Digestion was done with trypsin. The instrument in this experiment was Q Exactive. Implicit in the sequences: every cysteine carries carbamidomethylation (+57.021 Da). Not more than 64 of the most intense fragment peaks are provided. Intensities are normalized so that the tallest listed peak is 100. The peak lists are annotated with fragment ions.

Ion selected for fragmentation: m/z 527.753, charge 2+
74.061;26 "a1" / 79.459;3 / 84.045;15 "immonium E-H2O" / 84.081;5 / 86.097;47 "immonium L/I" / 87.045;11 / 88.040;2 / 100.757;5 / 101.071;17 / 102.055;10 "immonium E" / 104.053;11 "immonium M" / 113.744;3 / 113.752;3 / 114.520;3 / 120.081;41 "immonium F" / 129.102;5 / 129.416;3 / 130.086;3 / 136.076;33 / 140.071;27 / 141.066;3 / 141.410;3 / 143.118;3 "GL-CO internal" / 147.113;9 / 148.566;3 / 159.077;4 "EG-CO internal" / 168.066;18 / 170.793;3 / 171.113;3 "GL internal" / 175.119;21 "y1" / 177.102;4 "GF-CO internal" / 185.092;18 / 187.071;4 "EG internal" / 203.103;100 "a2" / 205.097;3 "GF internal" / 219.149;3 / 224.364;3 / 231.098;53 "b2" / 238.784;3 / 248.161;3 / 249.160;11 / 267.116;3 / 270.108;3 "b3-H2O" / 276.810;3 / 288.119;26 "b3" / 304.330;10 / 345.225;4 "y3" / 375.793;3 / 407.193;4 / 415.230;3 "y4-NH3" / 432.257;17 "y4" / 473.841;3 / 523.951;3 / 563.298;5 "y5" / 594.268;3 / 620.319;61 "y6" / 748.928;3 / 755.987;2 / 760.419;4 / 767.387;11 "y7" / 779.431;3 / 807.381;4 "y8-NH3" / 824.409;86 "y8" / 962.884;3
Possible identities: {"TEGFGMSGLR": "99%"}
Mods: none | Backbone bonds with an ion: 7 of 9 | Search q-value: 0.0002 | Observed mass: 1053.491 Da